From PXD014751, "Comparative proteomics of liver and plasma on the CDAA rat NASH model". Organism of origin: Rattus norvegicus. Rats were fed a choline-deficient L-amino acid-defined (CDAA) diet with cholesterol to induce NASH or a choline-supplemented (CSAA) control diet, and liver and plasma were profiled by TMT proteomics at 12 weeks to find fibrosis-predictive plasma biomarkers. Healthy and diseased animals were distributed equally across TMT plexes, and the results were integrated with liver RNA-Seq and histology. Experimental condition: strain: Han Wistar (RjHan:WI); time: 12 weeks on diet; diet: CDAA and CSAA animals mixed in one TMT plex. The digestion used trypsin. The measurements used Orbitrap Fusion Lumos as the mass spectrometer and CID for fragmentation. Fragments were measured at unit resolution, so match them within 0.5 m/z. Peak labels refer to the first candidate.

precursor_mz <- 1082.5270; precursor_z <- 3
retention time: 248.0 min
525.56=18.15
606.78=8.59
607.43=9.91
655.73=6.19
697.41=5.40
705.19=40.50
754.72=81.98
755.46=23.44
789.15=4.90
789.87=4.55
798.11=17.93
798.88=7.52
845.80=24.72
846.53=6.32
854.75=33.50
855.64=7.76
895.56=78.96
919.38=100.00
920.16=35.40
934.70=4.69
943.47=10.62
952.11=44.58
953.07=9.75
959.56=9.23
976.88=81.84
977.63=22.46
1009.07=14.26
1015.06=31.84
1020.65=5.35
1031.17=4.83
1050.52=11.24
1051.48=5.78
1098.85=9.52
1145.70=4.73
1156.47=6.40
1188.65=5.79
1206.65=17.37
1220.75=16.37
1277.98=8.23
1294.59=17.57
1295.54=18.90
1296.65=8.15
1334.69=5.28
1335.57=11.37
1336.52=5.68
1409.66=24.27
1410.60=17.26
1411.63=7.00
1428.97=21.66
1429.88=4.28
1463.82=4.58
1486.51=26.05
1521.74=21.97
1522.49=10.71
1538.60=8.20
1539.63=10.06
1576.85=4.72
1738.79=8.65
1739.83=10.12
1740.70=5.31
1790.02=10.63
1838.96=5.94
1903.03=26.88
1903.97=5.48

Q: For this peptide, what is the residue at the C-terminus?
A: Residue: tryptophan (W).

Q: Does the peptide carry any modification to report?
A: Yes, it carries a TMT 6/10/11-plex tag on the N-terminus and a TMT 6/10/11-plex tag on K4.

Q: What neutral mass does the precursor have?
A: By the relation M = (m/z − 1.00728) × 3, M is 3244.559 Da.

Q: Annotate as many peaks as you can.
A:
ion	m/z
y8	1050.52
y10 +PF	1294.59
y11 +D	1409.66
y12 +E	1538.60
y14 +SI	1738.79
b4	934.70
b5++ +D	525.56
b6++ +Y	606.78
b7++ +P	655.73
b8++ +V	705.19
b9++ +V	754.72
b10++ +S	798.11
b11++ +I	854.75
b12++ +E	919.38
b13++ +D	976.88
b15++ +PF	1098.85
b18++ +DQD	1277.98
b22++	1521.74
b10-H2O	1576.85
b19++ or y20++	1335.57
y8 isotope	1051.48
y11 isotope	1410.60
y14 isotope	1739.83

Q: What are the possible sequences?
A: [+229.1629]-SFIK[+229.1629]DYPVVSIEDPFDQDDWDAW
ID confidence: almost certain
Alternatives: n/a

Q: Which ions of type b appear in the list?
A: b4, b5, b6, b7, b8, b9, b10, b11, b12, b13, b15, b18 and b22.

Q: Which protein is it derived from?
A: Alpha-enolase (Eno1, P04764), residues 282 to 304; the same sequence is also encoded elsewhere (other genes: 2).

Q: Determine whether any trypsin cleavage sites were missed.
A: 1, C-terminal to K4.

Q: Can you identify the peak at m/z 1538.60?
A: At m/z 1538.60 the ion is y12, which denotes the last 12 residues (EDPFDQDDWDAW), charge 1+.